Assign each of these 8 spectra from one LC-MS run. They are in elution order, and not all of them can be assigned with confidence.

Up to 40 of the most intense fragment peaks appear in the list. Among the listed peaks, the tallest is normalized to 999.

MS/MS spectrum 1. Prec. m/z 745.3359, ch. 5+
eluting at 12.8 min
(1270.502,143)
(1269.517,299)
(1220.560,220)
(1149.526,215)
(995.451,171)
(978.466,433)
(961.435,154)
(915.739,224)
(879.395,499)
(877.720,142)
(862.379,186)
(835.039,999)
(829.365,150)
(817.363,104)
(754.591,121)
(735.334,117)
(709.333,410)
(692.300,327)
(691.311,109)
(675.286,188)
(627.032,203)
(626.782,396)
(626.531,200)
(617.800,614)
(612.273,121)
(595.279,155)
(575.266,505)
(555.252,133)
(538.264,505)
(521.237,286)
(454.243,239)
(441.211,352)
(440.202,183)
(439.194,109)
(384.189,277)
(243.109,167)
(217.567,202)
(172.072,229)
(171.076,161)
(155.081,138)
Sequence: GPP[+15.9949]GNVGNP[+15.9949]GVNGAP[+15.9949]GEAGRDGNP[+15.9949]GNDGPP[+15.9949]GRDGQP[+15.9949]GHK 35%
Ions assigned:
(1270.502,143) [?]
(1269.517,299) [?]
(1220.560,220) [b14+]
(1149.526,215) [b13+]
(995.451,171) [?]
(978.466,433) [b11+]
(961.435,154) [b11-NH3+]
(915.739,224) [y28+++]
(879.395,499) [b10+]
(877.720,142) [y27+++]
(862.379,186) [b10-NH3+]
(835.039,999) [y25+++]
(829.365,150) [?]
(817.363,104) [y16++]
(754.591,121) [?]
(735.334,117) [y22+++]
(709.333,410) [b8+]
(692.300,327) [b8-NH3+]
(691.311,109) [b8-H2O+]
(675.286,188) [?]
(627.032,203) [?]
(626.782,396) [?]
(626.531,200) [?]
(617.800,614) [y12++]
(612.273,121) [?]
(595.279,155) [b7+]
(575.266,505) [?]
(555.252,133) [int P[+15.9949]GNVGN]
(538.264,505) [b6+]
(521.237,286) [b6-NH3+]
(454.243,239) [y4+]
(441.211,352) [int P[+15.9949]GNVG]
(440.202,183) [?]
(439.194,109) [b5+]
(384.189,277) [int P[+15.9949]GNV]
(243.109,167) [int NGA]
(217.567,202) [?]
(172.072,229) [int GN]
(171.076,161) [int P[+15.9949]G]
(155.081,138) [b2+]

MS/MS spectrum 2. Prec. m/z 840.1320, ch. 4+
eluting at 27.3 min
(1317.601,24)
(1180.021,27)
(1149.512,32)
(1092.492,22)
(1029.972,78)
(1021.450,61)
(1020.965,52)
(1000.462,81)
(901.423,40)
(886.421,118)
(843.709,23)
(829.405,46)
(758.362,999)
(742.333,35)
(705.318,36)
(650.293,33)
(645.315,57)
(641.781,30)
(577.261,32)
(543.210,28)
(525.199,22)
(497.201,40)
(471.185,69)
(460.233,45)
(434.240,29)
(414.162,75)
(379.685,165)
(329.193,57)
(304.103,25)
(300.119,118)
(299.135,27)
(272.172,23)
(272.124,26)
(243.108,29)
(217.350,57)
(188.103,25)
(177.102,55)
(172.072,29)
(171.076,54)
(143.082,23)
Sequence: no reliable match

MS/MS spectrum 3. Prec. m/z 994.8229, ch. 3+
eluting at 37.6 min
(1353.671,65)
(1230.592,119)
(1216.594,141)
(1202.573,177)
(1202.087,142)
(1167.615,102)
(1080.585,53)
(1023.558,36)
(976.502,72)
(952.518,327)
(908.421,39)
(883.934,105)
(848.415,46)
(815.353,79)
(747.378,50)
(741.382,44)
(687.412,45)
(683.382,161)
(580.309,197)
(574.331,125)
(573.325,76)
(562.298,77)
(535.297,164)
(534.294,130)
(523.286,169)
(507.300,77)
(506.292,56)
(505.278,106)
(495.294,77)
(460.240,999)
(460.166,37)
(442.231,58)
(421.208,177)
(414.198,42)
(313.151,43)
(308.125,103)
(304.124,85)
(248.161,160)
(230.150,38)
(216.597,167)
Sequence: GPTGPIGP[+15.9949]P[+15.9949]GPAGQP[+15.9949]GDKGESGAP[+15.9949]GVP[+15.9949]GIAGPR 15%; or GPTGPIGPP[+15.9949]GP[+15.9949]AGQP[+15.9949]GDKGESGAP[+15.9949]GVP[+15.9949]GIAGPR 15%
The doubt is over which residue is modified.
Ions assigned for the leading candidate:
(1353.671,65) [y15+]
(1230.592,119) [y27++]
(1216.594,141) [b14+]
(1202.573,177) [?]
(1202.087,142) [y26++]
(1167.615,102) [y13+]
(1080.585,53) [y12+]
(1023.558,36) [y11+]
(976.502,72) [?]
(952.518,327) [y10+]
(908.421,39) [b20++]
(883.934,105) [y19++]
(848.415,46) [?]
(815.353,79) [?]
(747.378,50) [?]
(741.382,44) [y16++]
(687.412,45) [?]
(683.382,161) [y7+]
(580.309,197) [b7+]
(574.331,125) [?]
(573.325,76) [?]
(562.298,77) [b7-H2O+]
(535.297,164) [?]
(534.294,130) [?]
(523.286,169) [b6+]
(507.300,77) [?]
(506.292,56) [?]
(505.278,106) [b6-H2O+]
(495.294,77) [a6+]
(460.240,999) [?]
(460.166,37) [?]
(442.231,58) [?]
(421.208,177) [?]
(414.198,42) [int P[+15.9949]GDK]
(313.151,43) [b4+]
(308.125,103) [?]
(304.124,85) [?]
(248.161,160) [?]
(230.150,38) [?]
(216.597,167) [?]

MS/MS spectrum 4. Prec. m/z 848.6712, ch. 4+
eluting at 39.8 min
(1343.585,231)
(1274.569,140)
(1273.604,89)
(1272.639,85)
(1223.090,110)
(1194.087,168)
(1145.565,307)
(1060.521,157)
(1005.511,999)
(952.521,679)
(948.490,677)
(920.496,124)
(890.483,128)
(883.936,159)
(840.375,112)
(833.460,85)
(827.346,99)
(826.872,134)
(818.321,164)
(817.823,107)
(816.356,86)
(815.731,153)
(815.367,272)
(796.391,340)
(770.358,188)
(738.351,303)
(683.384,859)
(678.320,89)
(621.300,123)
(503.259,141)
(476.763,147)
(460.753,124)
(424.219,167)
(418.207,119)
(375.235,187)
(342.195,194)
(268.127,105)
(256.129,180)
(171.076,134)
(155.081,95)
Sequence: DGPRGPTGPIGPP[+15.9949]GPAGQP[+15.9949]GDKGESGAP[+15.9949]GVP[+15.9949]GIAGPR 35%
Ions assigned:
(1343.585,231) [?]
(1274.569,140) [?]
(1273.604,89) [?]
(1272.639,85) [b14+]
(1223.090,110) [?]
(1194.087,168) [y26++]
(1145.565,307) [y25++]
(1060.521,157) [y23++]
(1005.511,999) [b11+]
(952.521,679) [y10+]
(948.490,677) [b10+]
(920.496,124) [a10+]
(890.483,128) [?]
(883.936,159) [y19++]
(840.375,112) [?]
(833.460,85) [?]
(827.346,99) [?]
(826.872,134) [?]
(818.321,164) [?]
(817.823,107) [?]
(816.356,86) [?]
(815.731,153) [?]
(815.367,272) [?]
(796.391,340) [y26+++]
(770.358,188) [?]
(738.351,303) [b8+]
(683.384,859) [y7+]
(678.320,89) [?]
(621.300,123) [?]
(503.259,141) [b11++]
(476.763,147) [y10++]
(460.753,124) [?]
(424.219,167) [?]
(418.207,119) [b9++]
(375.235,187) [?]
(342.195,194) [y7++]
(268.127,105) [int GPP[+15.9949]]
(256.129,180) [int GPT]
(171.076,134) [int P[+15.9949]G]
(155.081,95) [int GP]

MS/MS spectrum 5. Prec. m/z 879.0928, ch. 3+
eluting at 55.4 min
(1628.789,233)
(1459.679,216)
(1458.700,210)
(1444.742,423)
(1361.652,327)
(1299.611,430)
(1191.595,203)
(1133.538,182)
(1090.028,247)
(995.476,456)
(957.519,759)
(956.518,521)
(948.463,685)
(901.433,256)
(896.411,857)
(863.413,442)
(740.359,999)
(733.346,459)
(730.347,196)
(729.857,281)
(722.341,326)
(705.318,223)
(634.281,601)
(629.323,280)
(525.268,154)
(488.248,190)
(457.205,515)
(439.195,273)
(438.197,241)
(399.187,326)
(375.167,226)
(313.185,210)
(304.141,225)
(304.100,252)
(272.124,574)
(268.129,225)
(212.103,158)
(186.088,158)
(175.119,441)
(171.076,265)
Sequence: DGVGQP[+15.9949]GLP[+15.9949]GPP[+15.9949]GPP[+15.9949]GPVVYVSEQDR 70%
Ions assigned:
(1628.789,233) [y15+]
(1459.679,216) [?]
(1458.700,210) [y13+]
(1444.742,423) [?]
(1361.652,327) [y12+]
(1299.611,430) [?]
(1191.595,203) [y10+]
(1133.538,182) [?]
(1090.028,247) [y21++]
(995.476,456) [y8+]
(957.519,759) [?]
(956.518,521) [?]
(948.463,685) [y18++]
(901.433,256) [?]
(896.411,857) [y7+]
(863.413,442) [y16++]
(740.359,999) [b8+]
(733.346,459) [y6+]
(730.347,196) [?]
(729.857,281) [y13++]
(722.341,326) [b8-H2O+]
(705.318,223) [?]
(634.281,601) [y5+]
(629.323,280) [int P[+15.9949]GPVVY]
(525.268,154) [?]
(488.248,190) [?]
(457.205,515) [b5+]
(439.195,273) [b5-H2O+]
(438.197,241) [int P[+15.9949]GPP[+15.9949]G]
(399.187,326) [?]
(375.167,226) [?]
(313.185,210) [?]
(304.141,225) [?]
(304.100,252) [?]
(272.124,574) [b3+]
(268.129,225) [int P[+15.9949]GP]
(212.103,158) [?]
(186.088,158) [int GQ]
(175.119,441) [y1+]
(171.076,265) [int P[+15.9949]G]

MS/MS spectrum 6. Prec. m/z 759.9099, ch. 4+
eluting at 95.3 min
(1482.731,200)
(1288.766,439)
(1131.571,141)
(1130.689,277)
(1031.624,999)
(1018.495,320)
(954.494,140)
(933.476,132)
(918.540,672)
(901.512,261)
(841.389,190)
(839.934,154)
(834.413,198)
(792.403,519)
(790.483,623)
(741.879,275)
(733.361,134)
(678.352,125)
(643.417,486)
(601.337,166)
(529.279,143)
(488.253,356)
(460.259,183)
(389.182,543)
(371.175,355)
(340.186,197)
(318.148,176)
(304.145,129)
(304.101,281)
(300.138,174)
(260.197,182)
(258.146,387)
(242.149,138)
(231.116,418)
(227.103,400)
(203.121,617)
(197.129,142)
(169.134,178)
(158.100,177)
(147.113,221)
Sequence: HIADLAGNPELILPVPAFNVINGGSHAGNK selected as M+1 90%
Ions assigned:
(1482.731,200) [y15+]
(1288.766,439) [?]
(1131.571,141) [b11+]
(1130.689,277) [?]
(1031.624,999) [?]
(1018.495,320) [b10+]
(954.494,140) [?]
(933.476,132) [?]
(918.540,672) [?]
(901.512,261) [?]
(841.389,190) [y9+]
(839.934,154) [y17++]
(834.413,198) [?]
(792.403,519) [b8+]
(790.483,623) [?]
(741.879,275) [y15++]
(733.361,134) [y15-NH3++]
(678.352,125) [b7+]
(643.417,486) [?]
(601.337,166) [?]
(529.279,143) [?]
(488.253,356) [?]
(460.259,183) [?]
(389.182,543) [?]
(371.175,355) [?]
(340.186,197) [?]
(318.148,176) [?]
(304.145,129) [?]
(304.101,281) [?]
(300.138,174) [?]
(260.197,182) [?]
(258.146,387) [?]
(242.149,138) [?]
(231.116,418) [?]
(227.103,400) [?]
(203.121,617) [?]
(197.129,142) [?]
(169.134,178) [?]
(158.100,177) [?]
(147.113,221) [y1+]

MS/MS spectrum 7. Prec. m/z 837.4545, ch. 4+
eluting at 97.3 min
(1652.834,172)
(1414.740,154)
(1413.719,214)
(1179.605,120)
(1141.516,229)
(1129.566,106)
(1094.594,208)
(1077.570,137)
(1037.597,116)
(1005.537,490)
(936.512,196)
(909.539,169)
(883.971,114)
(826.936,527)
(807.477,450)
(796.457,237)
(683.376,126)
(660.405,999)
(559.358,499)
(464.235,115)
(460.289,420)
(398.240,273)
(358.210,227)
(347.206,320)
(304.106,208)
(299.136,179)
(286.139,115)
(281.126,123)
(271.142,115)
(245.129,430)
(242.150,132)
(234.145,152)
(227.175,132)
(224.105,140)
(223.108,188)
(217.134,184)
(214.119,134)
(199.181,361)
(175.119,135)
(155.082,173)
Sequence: LGVQLGDLLQGPGSPFLPAAPHLTEPFKTESK selected as M+2 90%
Ions assigned:
(1652.834,172) [?]
(1414.740,154) [?]
(1413.719,214) [?]
(1179.605,120) [?]
(1141.516,229) [?]
(1129.566,106) [?]
(1094.594,208) [?]
(1077.570,137) [y20++]
(1037.597,116) [b10+]
(1005.537,490) [y18++]
(936.512,196) [?]
(909.539,169) [b9+]
(883.971,114) [?]
(826.936,527) [y15++]
(807.477,450) [?]
(796.457,237) [b8+]
(683.376,126) [b7+]
(660.405,999) [?]
(559.358,499) [?]
(464.235,115) [y4+]
(460.289,420) [?]
(398.240,273) [b4+]
(358.210,227) [int PFL]
(347.206,320) [?]
(304.106,208) [?]
(299.136,179) [int GPGS]
(286.139,115) [int LGD]
(281.126,123) [?]
(271.142,115) [?]
(245.129,430) [?]
(242.150,132) [?]
(234.145,152) [y2+]
(227.175,132) [?]
(224.105,140) [y4-NH3++]
(223.108,188) [?]
(217.134,184) [?]
(214.119,134) [?]
(199.181,361) [?]
(175.119,135) [?]
(155.082,173) [?]

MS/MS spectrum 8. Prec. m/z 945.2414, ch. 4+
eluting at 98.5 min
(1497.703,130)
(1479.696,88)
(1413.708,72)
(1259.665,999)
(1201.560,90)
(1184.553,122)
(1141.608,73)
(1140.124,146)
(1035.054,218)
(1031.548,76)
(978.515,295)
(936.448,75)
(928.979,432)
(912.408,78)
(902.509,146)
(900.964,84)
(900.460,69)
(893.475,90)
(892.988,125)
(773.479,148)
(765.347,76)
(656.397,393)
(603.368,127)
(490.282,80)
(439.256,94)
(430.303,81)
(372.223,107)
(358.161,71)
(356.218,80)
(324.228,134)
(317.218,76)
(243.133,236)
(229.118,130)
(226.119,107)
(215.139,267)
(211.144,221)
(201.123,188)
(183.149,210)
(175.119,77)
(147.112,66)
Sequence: ELLTEFGYKGEETPIIVGSALC[+57.0215]ALEQRDPELGLK selected as M+2 90%
Ions assigned:
(1497.703,130) [b13+]
(1479.696,88) [b13-H2O+]
(1413.708,72) [?]
(1259.665,999) [?]
(1201.560,90) [?]
(1184.553,122) [?]
(1141.608,73) [?]
(1140.124,146) [y21++]
(1035.054,218) [y19++]
(1031.548,76) [?]
(978.515,295) [y18++]
(936.448,75) [?]
(928.979,432) [y17++]
(912.408,78) [?]
(902.509,146) [?]
(900.964,84) [y16++ M+1]
(900.460,69) [y16++]
(893.475,90) [?]
(892.988,125) [?]
(773.479,148) [?]
(765.347,76) [?]
(656.397,393) [y6+]
(603.368,127) [?]
(490.282,80) [?]
(439.256,94) [b4-H2O+]
(430.303,81) [y4+]
(372.223,107) [?]
(358.161,71) [?]
(356.218,80) [b3+]
(324.228,134) [int PII]
(317.218,76) [y3+]
(243.133,236) [b2+]
(229.118,130) [?]
(226.119,107) [?]
(215.139,267) [a2+]
(211.144,221) [int PI]
(201.123,188) [?]
(183.149,210) [int PI-CO]
(175.119,77) [?]
(147.112,66) [y1+]

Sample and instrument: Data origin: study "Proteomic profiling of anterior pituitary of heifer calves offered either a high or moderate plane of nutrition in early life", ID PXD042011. The sample was sourced from Bos taurus. Recorded for this sample: material: anterior pituitary; treatment: high plane of nutrition; time: 21 weeks of age. Digested with trypsin. Run on Q Exactive HF, fragmented with HCD.